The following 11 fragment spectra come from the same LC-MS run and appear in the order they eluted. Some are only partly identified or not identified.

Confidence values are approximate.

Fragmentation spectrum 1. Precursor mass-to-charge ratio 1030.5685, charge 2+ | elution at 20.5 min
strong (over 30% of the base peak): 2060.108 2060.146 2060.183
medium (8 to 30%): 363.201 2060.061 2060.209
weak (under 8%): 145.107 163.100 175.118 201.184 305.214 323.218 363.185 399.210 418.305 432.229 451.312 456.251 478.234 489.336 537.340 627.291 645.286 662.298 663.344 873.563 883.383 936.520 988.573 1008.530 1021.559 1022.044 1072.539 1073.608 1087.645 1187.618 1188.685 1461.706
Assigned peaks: {"175.118": "y1", "363.201": "y3", "478.234": "y4", "662.298": "y6", "418.305": "b1", "873.563": "b5", "988.573": "b6", "1087.645": "b7", "1188.685": "b8", "645.286": "y6-NH3", "1021.559": "precursor-H2O++", "1022.044": "precursor-NH3++", "2060.146": "precursor", "305.214": "intact tag"}
ID: (+304.21)-IGRIEDVTPIPSDSTR (90%)
Modifications: an iTRAQ 8-plex tag on the N-terminus
Molecular formula: C81[13C]7H150N25[15N]O30
Precursor error: +0.4 ppm
Matched intensity: 38%

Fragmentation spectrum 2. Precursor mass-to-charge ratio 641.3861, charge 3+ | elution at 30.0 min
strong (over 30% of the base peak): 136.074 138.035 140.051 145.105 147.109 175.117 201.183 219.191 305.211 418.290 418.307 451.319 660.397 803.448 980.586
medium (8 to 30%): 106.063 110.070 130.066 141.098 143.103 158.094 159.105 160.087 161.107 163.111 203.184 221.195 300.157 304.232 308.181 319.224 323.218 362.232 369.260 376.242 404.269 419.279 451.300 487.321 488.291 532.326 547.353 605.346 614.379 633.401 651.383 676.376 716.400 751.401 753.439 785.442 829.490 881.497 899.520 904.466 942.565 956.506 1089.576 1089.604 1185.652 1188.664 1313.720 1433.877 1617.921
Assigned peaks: {"175.117": "y1", "488.291": "y4", "716.400": "y6", "829.490": "y7", "942.565": "y8", "1185.652": "y11", "369.260": "b1++", "980.586": "b4", "547.353": "b5++", "158.094": "y1-NH3", "300.157": "y5-H2O++"}
ID: (+304.21)-K(+304.21)GADILVEALER (90%)
Modifications: an iTRAQ 8-plex tag on the N-terminus and an iTRAQ 8-plex tag on K1
Molecular formula: C71[13C]14H148N22[15N]2O25
Precursor error: -4.8 ppm
Matched intensity: 14%

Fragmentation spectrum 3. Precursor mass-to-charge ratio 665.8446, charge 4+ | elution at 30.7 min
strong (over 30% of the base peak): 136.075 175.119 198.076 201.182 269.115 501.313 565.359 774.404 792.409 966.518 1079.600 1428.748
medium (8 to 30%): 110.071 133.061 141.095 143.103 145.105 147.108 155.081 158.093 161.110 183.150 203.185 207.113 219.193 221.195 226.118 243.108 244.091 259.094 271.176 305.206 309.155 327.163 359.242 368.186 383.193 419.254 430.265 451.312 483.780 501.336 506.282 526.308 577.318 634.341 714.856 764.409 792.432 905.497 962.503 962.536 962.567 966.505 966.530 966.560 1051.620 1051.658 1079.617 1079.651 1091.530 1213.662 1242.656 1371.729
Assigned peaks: {"175.119": "y1", "359.242": "y3", "501.313": "y5", "792.432": "y7", "966.530": "b5", "1079.617": "b6", "1242.656": "b7", "1371.729": "b8", "1428.748": "b9", "158.093": "y1-NH3", "271.176": "y2-NH3", "1051.620": "a6", "383.193": "internal GPLD", "136.075": "immonium Y"}
ID: (+304.21)-YRVENLYEGPLDDQYAAAIR (90%)
Modifications: an iTRAQ 8-plex tag on the N-terminus
Molecular formula: C112[13C]7H182N31[15N]O37
Precursor error: -2.1 ppm
Matched intensity: 29%

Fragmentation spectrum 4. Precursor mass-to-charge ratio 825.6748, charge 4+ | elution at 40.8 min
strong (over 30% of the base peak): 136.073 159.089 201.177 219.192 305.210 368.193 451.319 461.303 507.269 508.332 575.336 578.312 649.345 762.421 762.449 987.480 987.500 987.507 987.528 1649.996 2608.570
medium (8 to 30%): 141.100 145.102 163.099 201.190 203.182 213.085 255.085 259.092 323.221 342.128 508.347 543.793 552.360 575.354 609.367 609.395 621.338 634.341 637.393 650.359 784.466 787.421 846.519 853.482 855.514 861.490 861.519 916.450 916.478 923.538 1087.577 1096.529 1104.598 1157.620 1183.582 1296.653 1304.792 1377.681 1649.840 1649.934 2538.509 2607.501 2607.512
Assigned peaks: {"451.319": "y1", "552.360": "y2", "1096.529": "y8", "1183.582": "y9", "1296.653": "y10", "461.303": "b2", "575.354": "b3", "787.421": "b5", "916.478": "b6", "987.507": "b7", "1157.620": "b9", "1377.681": "b11", "342.128": "internal PDE", "136.073": "immonium Y"}
ID: (+304.21)-GVNPDEAVAYGAAVQGSILSGEGGDETK(+304.21) (90%)
Modifications: an iTRAQ 8-plex tag on the N-terminus and an iTRAQ 8-plex tag on K28
Molecular formula: C127[13C]14H227N37[15N]2O51
Precursor error: -2.3 ppm
Matched intensity: 23%

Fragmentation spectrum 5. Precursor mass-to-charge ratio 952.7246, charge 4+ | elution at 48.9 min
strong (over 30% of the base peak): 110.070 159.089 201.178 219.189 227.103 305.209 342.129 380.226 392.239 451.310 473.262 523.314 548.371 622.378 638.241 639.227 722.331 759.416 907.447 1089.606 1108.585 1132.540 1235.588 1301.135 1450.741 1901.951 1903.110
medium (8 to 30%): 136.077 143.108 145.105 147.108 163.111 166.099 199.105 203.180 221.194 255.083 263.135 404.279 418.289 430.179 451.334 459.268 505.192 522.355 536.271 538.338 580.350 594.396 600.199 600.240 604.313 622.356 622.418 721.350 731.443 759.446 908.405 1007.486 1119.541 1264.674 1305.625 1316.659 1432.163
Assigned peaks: {"451.310": "y1", "580.350": "y2", "1301.135": "y21++", "1432.163": "y23++", "523.314": "b2", "622.378": "b3", "759.446": "b4", "380.226": "b4++", "473.262": "b5++", "1108.585": "b6", "1264.674": "b8", "1450.741": "b10", "594.396": "a3", "731.443": "a4", "110.070": "immonium H", "136.077": "immonium Y", "159.089": "immonium W", "305.209": "intact tag"}
ID: (+304.21)-AFVHWYVGEGMEEGEFSEAREDLAALEK(+304.21) (90%)
Modifications: an iTRAQ 8-plex tag on the N-terminus and an iTRAQ 8-plex tag on K28
Molecular formula: C157[13C]14H255N41[15N]2O53S
Precursor error: -0.5 ppm
Matched intensity: 33%

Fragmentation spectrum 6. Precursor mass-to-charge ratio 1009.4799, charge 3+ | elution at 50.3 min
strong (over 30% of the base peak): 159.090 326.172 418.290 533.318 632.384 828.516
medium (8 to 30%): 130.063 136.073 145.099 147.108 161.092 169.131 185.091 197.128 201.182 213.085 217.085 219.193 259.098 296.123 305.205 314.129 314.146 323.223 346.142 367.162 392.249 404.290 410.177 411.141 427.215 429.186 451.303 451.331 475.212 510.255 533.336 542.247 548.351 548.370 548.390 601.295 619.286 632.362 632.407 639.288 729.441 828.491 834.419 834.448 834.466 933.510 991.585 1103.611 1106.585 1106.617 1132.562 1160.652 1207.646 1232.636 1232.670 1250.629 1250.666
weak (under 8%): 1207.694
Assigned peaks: {"619.286": "y6", "418.290": "b1", "533.318": "b2", "632.384": "b3", "729.441": "b4", "828.516": "b5", "991.585": "b6", "1106.617": "b7", "1250.666": "b9", "601.295": "y6-H2O", "1232.636": "b9-H2O", "326.172": "internal PVE", "427.215": "internal TPVE", "429.186": "internal WGAN", "510.255": "internal PDTPV", "136.073": "immonium Y", "159.090": "immonium W"}
ID: (+304.21)-IDVPVYDGSWTEWGANPDTPVETSS (90%)
Modifications: an iTRAQ 8-plex tag on the N-terminus
Molecular formula: C128[13C]7H196N31[15N]O47
Precursor error: +1.4 ppm
Matched intensity: 44%

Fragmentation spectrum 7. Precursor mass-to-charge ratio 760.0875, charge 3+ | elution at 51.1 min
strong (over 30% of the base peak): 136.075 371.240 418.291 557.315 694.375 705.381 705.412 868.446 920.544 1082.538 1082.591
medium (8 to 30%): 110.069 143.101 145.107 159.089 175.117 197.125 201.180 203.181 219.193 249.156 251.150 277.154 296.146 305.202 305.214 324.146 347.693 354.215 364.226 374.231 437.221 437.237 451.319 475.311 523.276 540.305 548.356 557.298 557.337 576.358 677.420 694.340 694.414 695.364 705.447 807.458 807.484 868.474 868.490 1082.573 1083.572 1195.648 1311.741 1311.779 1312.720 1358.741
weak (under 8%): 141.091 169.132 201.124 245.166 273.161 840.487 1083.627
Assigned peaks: {"175.117": "y1", "371.240": "y3", "557.315": "y4", "694.375": "y5", "347.693": "y5++", "807.458": "y6", "920.544": "y7", "1083.627": "y8", "1311.741": "y10", "418.291": "b1", "475.311": "b2", "576.358": "b3", "705.412": "b4", "868.474": "b5", "1082.573": "b7", "1195.648": "b8", "1358.741": "b9", "354.215": "y3-NH3", "251.150": "internal IH", "277.154": "internal LY", "324.146": "internal HW", "110.069": "immonium H", "136.075": "immonium Y", "159.089": "immonium W", "305.214": "intact tag"}
ID: (+304.21)-LGTEYVDLYLIHWPVR (99%)
Modifications: an iTRAQ 8-plex tag on the N-terminus
Molecular formula: C102[13C]7H164N25[15N]O27
Precursor error: -2.5 ppm
Matched intensity: 55%

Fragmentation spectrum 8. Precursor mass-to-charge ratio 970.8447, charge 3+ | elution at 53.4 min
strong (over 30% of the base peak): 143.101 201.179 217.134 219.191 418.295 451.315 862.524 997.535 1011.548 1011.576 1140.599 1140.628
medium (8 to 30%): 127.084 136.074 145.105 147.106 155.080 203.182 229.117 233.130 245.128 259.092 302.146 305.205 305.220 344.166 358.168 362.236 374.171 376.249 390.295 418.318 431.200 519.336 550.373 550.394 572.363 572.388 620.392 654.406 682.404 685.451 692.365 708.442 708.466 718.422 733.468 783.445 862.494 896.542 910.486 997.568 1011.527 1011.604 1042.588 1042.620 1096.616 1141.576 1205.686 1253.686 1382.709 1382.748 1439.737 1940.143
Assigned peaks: {"451.315": "y1", "620.392": "b3", "733.468": "b4", "862.524": "b5", "1042.620": "b7-H2O"}
ID: (+304.21)-TTLIEPTSGNMGISMAFMAAMK(+304.21) (60%); else anything else (40%)
Probable second peptide in the scan: (+304.21)-LTYTLDEIEGPFEVSSDGTVK(+304.21) (3+, m/z 970.18): b3 682.404, b5 896.542, y8 1096.616, b8 1253.686

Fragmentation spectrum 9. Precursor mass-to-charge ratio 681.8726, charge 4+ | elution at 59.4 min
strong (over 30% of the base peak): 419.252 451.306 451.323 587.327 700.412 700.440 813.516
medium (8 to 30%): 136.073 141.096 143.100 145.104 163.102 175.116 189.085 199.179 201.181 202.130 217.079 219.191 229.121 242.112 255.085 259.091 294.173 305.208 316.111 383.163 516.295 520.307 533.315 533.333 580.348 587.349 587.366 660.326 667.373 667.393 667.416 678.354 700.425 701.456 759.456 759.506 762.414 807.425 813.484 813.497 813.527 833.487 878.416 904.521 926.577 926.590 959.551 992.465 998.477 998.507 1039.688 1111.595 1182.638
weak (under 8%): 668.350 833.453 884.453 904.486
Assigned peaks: {"451.323": "y1", "667.393": "y3", "998.507": "y6", "1111.595": "y7", "1182.638": "y8", "419.252": "b1", "587.349": "b3", "700.425": "b4", "813.516": "b5", "926.590": "b6", "1039.688": "b7"}
ID: (+304.21)-NPAILLLDEATSALDSESEK(+304.21) (99%)
Modifications: an iTRAQ 8-plex tag on the N-terminus and an iTRAQ 8-plex tag on K20
Molecular formula: C104[13C]14H198N28[15N]2O42
Precursor error: -2.8 ppm
Matched intensity: 29%

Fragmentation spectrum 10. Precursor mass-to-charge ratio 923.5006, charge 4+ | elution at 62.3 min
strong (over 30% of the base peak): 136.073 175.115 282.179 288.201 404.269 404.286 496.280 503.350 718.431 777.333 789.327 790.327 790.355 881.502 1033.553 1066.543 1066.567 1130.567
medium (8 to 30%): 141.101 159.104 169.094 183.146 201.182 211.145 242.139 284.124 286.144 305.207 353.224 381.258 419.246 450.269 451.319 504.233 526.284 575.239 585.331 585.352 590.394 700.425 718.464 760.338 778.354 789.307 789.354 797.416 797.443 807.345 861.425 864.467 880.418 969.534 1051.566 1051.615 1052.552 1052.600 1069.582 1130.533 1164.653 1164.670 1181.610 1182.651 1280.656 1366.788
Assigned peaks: {"175.115": "y1", "288.201": "y2", "861.425": "y7", "1130.567": "y10", "404.286": "b1", "503.350": "b2", "718.431": "b4", "881.502": "b5", "1069.582": "b7", "1182.651": "b8", "1366.788": "b10", "585.331": "y5-CH4SO", "797.416": "y7-CH4SO", "700.425": "b4-H2O", "864.467": "b5-NH3", "1051.566": "b7-H2O", "1052.552": "b7-NH3", "1164.653": "b8-H2O", "282.179": "internal LAP", "284.124": "internal DPA", "136.073": "immonium Y"}
ID: (+304.21)-VVSQYSTLLAPLAVDSVLSVVDPATPDM(+15.99)VDLR (90%)
Modifications: an iTRAQ 8-plex tag on the N-terminus and oxidation on M28
Molecular formula: C157[13C]7H272N39[15N]O53S
Precursor error: -0.3 ppm
Matched intensity: 37%

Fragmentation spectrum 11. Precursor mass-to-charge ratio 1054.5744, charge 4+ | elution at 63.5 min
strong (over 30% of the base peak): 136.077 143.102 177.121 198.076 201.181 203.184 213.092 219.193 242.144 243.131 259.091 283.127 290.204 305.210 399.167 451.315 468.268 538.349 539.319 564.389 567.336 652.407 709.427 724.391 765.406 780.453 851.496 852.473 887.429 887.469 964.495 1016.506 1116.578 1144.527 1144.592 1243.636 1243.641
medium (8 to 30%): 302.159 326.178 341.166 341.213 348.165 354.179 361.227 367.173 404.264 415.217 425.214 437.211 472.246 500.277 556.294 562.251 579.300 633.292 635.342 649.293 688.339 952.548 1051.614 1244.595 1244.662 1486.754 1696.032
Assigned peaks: {"451.315": "y1", "538.349": "y2", "652.407": "y4", "709.427": "y5", "780.453": "y6", "851.496": "y7", "1051.614": "y9", "468.268": "b1", "539.319": "b2", "724.391": "b4", "887.469": "b5", "1016.506": "b6", "1243.636": "b8", "472.246": "internal LETQ", "136.077": "immonium Y"}
ID: (+304.21)-YAGQYEQVLETQIAGVIIQATQLDINTVAAGGGSK(+304.21) (90%)
Modifications: an iTRAQ 8-plex tag on the N-terminus and an iTRAQ 8-plex tag on K35
Molecular formula: C172[13C]14H304N48[15N]2O60
Precursor error: +0.0 ppm
Matched intensity: 33%

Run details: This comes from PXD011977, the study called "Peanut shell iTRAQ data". The material is from Arachis hypogaea. Experimental condition: run type: fraction series; material: shell; extract: high-pH reversed-phase peptide fraction; itraq channels: mixed treatment conditions. Digestion: trypsin. MS instrument: TripleTOF 5600.